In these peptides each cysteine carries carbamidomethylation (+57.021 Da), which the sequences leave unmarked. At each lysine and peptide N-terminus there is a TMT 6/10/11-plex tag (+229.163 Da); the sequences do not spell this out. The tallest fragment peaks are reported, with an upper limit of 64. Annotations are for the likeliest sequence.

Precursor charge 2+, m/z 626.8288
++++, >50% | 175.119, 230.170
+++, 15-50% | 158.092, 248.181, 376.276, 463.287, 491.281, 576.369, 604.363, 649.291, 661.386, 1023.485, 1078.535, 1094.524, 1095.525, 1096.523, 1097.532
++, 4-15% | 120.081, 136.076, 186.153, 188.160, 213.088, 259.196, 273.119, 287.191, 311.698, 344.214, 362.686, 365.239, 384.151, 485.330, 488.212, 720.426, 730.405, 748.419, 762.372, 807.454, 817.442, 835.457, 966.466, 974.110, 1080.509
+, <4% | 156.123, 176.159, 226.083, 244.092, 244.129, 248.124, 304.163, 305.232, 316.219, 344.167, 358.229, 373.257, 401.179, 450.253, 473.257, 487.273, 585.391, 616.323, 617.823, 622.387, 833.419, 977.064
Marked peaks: y1 +R 175.119 | y6 649.291 | y7 +L 762.372 | y9 +GF 966.466 | b1 +G 287.191 | b2 +G 344.214 | b3 +F 491.281 | b4 +L 604.363 | b5 +G 661.386 | b6 +S 748.419 | b7 +S 835.457 | b9 +QD 1078.535 | y1-NH3 158.092 | y2-NH3 273.119 | y3-NH3 401.179 | y4-NH3 488.212 | b6-H2O 730.405 | b7-H2O 817.442 | a1 259.196 | a2 316.219 | a3 463.287 | a4 576.369 | a6 720.426 | a7 807.454 | parent-H2O^2 617.823 | internal-QD 244.092 | F immonium 120.081 | tag ion 230.170
Potential peptides: {"GGFLGSSQDR": "99%"}
Modifications: only the fixed ones
Elemental formula: C50[13C]4H86N15[15N]O18
Calculated monoisotopic mass: 1251.6411 Da
Mass error: +1.6 ppm
Share of listed intensity explained: 59%
Cleavages seen: 8 of 9
Protein match: Isoform 2 of Type-1 angiotensin II receptor-associated protein (AGTRAP, Q6RW13-2)
Location: 114-123
Protein's organism: Homo sapiens
Neutral mass: 1251.643 Da
Order not fixed by the main ion series: Q8-D9

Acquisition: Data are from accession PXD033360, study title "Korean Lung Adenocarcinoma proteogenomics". The sample under study is from Homo sapiens. The sample: material: lung tissue; clinical group: never-smoker lung adenocarcinoma without EGFR or ALK alteration; extract: tryptic peptides, high-pH reversed-phase fraction, global proteome; fraction: 21. The digest was prepared with trypsin. Mass spectrometer: Q Exactive. Fragmentation method: HCD.